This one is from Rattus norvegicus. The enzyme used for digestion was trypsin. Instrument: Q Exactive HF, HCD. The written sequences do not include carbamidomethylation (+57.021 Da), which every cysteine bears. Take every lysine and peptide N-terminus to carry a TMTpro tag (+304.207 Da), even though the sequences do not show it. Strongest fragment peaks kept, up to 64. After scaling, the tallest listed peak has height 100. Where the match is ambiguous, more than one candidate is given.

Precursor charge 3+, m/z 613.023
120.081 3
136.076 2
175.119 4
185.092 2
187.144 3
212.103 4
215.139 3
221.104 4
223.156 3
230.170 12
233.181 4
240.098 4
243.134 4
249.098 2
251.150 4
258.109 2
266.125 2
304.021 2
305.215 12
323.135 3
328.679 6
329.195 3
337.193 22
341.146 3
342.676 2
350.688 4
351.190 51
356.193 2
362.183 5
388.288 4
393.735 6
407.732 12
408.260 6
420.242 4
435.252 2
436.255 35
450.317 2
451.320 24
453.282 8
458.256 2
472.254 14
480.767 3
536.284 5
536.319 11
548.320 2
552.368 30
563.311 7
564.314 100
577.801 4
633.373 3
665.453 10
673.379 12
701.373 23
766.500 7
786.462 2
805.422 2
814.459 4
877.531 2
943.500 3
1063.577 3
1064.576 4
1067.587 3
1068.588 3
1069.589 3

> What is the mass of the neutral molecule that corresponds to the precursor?
Applying (m/z − 1.00728) × 3 yields 1836.047 Da.

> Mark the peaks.
m/z 187.144: int(TL-CO)
m/z 215.139: int(TL)
m/z 223.156: int(HL-CO)
m/z 240.098: int(EQ-H2O)
m/z 243.134: int(LE)
m/z 251.150: int(HL)
m/z 258.109: int(EQ)
m/z 266.125: int(QH)
m/z 305.215: whole tag
m/z 342.676: b3-NH3++
m/z 351.190: b3++
m/z 407.732: b4++
m/z 408.260: a1+
m/z 436.255: b1+
m/z 451.320: y1+
m/z 472.254: b5++
m/z 536.284: b6++
m/z 536.319: a2+
m/z 552.368: y2+
m/z 564.314: b2+
m/z 577.801: b7-H2O++
m/z 665.453: y3+
m/z 673.379: a3+
m/z 701.373: b3+
m/z 766.500: y4+
m/z 786.462: a4+
m/z 814.459: b4+
m/z 877.531: y5-NH3+
m/z 943.500: b5+

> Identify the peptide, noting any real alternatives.
* MQHLEQTLTK - almost certain

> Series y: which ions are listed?
y1, y2, y3 and y4.